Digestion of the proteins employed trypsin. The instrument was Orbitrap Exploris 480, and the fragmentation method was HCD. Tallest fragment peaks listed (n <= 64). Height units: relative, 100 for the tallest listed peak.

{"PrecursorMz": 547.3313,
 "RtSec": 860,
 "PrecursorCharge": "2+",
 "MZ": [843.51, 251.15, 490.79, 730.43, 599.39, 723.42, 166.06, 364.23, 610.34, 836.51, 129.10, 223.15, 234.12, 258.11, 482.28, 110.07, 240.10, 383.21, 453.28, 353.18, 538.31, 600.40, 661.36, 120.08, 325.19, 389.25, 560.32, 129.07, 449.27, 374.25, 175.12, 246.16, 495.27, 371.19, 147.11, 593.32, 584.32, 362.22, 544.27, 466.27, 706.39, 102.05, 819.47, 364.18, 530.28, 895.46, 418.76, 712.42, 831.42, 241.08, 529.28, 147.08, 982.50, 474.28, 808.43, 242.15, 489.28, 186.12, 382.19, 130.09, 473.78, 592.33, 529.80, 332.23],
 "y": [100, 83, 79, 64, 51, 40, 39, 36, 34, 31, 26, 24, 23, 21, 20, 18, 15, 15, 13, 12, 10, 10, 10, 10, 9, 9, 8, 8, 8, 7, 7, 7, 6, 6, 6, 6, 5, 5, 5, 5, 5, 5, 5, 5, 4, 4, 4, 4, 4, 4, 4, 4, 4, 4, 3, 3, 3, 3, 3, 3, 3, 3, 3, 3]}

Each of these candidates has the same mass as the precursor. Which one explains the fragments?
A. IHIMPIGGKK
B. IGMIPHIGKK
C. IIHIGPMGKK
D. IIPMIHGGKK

Which one? A, IHIMPIGGKK. b and y ions matched: 12 for A, 5 for B, 8 for C and 6 for D.

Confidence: almost certain, 99%
Peak annotations: y1 at 147.11, y3 at 332.23, y4 at 389.25, y6 at 599.39, y7 at 730.43, y8 at 843.51, y9(2+) at 490.79, b2 at 251.15, b3 at 364.23, b4 at 495.27, b5 at 592.33, b9(2+) at 474.28, y1-18 at 129.10, y1-17 at 130.09, a2 at 223.15, internal-GK at 186.12, internal-PIGG at 325.19, internal-HIM at 382.19, internal-PIGGK at 453.28, imm. H at 110.07
Probably co-isolated: EQILQVHAR (2+, m/z 547.31): y1 at 175.12, y2 at 246.16, b2 at 258.11, b3 at 371.19, y3 at 383.21, y4 at 482.28, y5 at 610.34, y6 at 723.42, y7 at 836.51